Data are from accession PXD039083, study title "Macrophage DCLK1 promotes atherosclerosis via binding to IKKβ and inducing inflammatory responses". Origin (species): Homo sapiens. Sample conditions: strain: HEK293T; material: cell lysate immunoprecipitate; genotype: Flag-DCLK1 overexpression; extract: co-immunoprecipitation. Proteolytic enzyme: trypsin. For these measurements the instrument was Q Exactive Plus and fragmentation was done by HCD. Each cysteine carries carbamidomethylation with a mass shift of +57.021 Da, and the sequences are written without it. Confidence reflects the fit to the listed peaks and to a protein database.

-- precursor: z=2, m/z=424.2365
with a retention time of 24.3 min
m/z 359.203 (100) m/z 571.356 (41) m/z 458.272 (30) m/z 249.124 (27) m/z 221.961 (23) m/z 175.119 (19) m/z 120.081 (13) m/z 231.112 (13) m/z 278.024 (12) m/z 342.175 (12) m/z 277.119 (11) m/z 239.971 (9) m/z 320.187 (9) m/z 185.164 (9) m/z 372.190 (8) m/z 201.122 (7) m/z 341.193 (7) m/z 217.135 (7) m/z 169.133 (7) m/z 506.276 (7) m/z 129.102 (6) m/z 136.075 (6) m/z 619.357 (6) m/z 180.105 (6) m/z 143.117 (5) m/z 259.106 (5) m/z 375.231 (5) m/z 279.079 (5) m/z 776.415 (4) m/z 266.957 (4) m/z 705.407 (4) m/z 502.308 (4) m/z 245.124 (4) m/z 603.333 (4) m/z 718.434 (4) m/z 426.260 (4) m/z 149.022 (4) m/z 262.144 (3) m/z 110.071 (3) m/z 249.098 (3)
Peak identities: immonium F 120.08; y1 175.12; y2-NH3 245.12; a2 249.12; b2-H2O 259.11; b2 277.12; y3-H2O 341.19; y3-NH3 342.18; y3 359.20; b3-H2O 372.19; y4 458.27; y5 571.36
Candidate sequences:
1. EFLVPSR, probability 99%
Calculated monoisotopic mass: 846.4600 Da
Precursor error: -1.8 ppm
Matched intensity: 60%
Species: Homo sapiens